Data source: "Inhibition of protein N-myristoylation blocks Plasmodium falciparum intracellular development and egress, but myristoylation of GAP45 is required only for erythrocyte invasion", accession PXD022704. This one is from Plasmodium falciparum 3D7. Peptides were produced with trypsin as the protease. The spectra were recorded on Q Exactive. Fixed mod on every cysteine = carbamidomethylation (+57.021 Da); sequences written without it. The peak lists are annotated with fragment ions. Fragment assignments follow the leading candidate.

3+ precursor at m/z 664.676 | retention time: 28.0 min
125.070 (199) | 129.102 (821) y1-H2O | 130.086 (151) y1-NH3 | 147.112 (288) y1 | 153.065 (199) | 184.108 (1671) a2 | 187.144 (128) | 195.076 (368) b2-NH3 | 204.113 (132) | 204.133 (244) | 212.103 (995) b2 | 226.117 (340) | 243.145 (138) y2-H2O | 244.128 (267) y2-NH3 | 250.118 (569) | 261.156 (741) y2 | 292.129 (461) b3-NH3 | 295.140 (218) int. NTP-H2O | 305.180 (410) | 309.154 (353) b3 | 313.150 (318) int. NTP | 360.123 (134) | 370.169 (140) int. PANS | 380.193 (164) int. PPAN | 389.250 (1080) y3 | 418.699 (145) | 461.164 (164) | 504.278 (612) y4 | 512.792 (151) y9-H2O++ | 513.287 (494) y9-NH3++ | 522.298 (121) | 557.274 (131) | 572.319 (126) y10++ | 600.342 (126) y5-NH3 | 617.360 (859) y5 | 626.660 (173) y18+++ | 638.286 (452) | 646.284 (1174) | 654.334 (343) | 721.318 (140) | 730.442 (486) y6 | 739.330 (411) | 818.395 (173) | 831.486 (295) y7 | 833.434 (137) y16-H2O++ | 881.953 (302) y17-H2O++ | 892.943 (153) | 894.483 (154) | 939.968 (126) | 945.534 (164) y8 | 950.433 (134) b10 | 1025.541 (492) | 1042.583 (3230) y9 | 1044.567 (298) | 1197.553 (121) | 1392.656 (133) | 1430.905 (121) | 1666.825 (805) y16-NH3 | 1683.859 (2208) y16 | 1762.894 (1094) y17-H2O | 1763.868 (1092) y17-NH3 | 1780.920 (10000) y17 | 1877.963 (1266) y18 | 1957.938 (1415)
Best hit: NPPPANSGNTPNTLLDKNK, secure, 99%
Modifications: none
Calculated monoisotopic mass: 1991.0072 Da
Matched intensity: 79%
From protein: Merozoite surface protein 1 (MSP1, Q8I0U8)
Protein positions: 342-360
Neutral mass: 1991.006 Da
Residues whose order the peaks leave open: P4-N9